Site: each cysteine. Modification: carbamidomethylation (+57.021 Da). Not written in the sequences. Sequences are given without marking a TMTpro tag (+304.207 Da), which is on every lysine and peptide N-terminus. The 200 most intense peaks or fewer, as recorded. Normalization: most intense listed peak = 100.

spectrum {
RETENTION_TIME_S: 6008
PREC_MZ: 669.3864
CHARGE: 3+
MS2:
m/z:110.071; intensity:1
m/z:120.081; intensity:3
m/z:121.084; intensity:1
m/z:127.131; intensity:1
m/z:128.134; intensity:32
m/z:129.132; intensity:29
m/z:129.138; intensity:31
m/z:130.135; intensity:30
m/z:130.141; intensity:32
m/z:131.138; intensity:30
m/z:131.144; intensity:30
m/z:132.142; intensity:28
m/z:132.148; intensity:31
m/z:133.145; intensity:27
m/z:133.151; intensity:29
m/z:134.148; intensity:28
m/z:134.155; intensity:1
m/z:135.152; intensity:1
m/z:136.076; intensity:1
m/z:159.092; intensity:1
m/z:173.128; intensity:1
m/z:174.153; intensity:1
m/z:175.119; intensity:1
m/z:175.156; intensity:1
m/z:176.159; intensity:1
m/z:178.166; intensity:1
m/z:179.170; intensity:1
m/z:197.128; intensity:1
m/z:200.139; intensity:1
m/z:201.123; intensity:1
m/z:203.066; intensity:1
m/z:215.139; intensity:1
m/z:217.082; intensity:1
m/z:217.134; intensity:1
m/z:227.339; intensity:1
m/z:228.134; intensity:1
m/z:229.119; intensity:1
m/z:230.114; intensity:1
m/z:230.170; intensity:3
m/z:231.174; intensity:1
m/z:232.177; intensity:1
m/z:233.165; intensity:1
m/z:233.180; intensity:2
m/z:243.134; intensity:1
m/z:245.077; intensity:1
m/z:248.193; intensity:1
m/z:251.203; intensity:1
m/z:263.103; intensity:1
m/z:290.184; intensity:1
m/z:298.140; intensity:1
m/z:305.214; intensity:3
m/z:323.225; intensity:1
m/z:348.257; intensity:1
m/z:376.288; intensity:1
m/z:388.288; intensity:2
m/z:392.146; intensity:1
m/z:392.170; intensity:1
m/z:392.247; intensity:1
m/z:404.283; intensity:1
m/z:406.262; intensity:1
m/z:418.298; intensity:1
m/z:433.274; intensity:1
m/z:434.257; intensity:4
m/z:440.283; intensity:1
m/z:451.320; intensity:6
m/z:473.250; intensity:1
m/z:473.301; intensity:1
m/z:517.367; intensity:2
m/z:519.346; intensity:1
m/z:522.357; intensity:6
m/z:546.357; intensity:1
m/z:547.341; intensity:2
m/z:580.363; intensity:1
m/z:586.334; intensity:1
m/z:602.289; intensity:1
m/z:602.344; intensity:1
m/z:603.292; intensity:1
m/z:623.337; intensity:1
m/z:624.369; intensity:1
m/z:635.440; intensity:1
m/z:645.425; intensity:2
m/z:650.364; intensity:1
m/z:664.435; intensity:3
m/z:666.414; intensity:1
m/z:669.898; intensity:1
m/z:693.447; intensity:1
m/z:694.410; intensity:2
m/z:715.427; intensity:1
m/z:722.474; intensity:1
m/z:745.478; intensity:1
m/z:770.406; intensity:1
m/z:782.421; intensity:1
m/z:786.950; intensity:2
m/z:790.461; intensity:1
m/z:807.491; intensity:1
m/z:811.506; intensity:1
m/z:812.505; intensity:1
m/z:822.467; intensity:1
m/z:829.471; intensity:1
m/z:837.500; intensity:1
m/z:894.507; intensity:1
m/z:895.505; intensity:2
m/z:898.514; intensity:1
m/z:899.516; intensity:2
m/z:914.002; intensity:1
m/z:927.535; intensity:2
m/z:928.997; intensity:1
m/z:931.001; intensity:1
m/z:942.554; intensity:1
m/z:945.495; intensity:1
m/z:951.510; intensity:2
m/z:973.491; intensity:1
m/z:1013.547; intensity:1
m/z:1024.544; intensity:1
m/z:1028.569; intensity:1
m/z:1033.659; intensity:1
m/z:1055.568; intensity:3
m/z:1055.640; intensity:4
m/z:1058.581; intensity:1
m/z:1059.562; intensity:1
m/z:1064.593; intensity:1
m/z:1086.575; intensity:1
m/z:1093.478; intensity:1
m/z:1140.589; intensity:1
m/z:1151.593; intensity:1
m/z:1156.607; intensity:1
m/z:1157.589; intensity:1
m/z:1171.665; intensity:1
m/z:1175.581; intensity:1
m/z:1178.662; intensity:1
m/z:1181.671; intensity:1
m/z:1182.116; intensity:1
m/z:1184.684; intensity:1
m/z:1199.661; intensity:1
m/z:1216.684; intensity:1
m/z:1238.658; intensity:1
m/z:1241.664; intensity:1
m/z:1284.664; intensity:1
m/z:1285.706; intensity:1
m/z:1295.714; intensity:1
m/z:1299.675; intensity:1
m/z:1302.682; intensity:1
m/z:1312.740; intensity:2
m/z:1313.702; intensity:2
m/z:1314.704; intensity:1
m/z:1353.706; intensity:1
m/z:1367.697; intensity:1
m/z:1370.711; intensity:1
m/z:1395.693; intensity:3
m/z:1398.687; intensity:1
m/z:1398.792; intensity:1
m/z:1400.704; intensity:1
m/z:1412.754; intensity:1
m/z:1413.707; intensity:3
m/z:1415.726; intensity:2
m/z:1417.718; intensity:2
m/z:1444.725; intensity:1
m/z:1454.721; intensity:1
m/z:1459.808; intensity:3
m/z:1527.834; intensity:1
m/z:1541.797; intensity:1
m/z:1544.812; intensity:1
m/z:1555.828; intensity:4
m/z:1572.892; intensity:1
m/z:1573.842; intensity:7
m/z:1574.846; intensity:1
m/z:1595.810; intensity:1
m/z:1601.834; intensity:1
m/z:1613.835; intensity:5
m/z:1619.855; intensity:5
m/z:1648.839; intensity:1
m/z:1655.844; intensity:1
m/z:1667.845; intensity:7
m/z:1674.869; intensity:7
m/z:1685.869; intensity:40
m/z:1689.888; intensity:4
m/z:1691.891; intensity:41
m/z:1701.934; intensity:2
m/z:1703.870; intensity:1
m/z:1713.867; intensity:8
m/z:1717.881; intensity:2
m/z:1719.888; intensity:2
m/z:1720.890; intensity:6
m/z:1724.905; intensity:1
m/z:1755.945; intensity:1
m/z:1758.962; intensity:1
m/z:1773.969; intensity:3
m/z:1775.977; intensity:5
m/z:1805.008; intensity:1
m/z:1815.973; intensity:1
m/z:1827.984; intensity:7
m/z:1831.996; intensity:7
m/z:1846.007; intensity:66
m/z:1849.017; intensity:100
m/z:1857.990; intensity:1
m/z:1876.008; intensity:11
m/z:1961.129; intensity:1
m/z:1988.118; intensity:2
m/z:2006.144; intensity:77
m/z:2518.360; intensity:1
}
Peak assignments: no assignments
Rank 1: unidentified

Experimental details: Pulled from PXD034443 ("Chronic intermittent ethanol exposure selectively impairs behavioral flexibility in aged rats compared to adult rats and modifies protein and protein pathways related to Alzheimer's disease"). The sample was taken from Rattus norvegicus. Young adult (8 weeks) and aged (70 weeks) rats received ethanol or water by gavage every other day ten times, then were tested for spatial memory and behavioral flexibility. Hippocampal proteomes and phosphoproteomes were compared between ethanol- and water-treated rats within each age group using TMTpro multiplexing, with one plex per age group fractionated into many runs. The protease used was trypsin. The instrument in this experiment was Q Exactive HF.